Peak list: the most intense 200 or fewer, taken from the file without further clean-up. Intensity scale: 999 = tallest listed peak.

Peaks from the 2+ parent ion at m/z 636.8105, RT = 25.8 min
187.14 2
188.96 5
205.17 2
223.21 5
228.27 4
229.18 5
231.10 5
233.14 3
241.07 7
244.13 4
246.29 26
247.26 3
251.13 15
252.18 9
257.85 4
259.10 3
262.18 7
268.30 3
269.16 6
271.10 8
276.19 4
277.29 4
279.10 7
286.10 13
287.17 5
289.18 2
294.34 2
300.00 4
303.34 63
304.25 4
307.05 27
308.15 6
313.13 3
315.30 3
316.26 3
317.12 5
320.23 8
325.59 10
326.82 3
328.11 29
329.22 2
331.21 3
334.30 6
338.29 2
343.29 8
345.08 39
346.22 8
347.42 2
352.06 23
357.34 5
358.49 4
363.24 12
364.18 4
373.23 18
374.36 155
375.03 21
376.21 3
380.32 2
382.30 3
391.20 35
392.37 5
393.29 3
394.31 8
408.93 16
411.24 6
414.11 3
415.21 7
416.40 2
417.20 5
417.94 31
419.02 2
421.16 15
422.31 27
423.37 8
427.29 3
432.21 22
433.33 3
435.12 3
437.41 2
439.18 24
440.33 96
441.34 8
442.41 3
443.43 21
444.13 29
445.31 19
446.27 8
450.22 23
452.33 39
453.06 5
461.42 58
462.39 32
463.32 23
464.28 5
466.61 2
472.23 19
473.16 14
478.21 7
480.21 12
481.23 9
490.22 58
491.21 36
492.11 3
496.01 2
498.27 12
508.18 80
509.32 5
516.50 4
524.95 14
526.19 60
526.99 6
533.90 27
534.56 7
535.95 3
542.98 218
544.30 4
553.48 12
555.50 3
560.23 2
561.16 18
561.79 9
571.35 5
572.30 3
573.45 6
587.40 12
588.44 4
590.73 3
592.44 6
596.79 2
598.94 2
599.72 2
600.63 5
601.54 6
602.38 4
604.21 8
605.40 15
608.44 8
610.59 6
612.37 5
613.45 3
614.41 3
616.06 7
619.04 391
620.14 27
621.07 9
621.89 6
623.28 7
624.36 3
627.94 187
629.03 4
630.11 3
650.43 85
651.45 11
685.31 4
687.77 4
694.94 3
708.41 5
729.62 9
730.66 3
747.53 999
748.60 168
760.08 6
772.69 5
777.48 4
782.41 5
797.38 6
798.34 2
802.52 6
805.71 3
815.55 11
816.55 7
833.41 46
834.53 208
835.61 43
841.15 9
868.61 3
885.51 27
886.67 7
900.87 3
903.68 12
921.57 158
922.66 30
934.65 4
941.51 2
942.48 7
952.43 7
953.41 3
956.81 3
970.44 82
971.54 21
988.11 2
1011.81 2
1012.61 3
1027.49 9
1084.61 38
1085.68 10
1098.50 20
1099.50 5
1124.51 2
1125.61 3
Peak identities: 246.29: y2, 303.34: y3, 352.06: b3, 374.36: y7^2, 417.94: y8^2, 422.31: y4-18, 423.37: y4-18+i, 439.18: b4, 440.33: y4, 441.34: y4+i, 452.33: y9-18^2, 461.42: y9^2, 508.18: b5-18, 509.32: b5-18+i, 526.19: b5, 542.98: y10^2, 627.94: prec-18^2, 650.43: y6, 651.45: y6+i, 747.53: y7, 748.60: y7+i, 833.41: b8, 834.53: y8, 835.61: y8+i, 921.57: y9, 922.66: y9+i, 970.44: b9, 971.54: b9+i, 1084.61: y10, 1085.68: y10+i, 1098.50: b11, 1099.50: b11+i
Best match: GMYSSPPIHGAR
Probability correct: 99%
Calculated monoisotopic mass: 1271.6081 Da
Explained intensity: 64%
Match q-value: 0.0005
Measured neutral mass: 1271.606 Da

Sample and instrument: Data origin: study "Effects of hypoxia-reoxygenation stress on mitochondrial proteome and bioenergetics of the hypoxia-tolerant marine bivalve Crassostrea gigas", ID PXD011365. The sample was taken from Magallana gigas. Sample conditions: material: gill mitochondria. Enzyme used for proteolysis: trypsin. Fragmentation by CID. Low-resolution MS/MS; allow 0.5 m/z on fragment masses.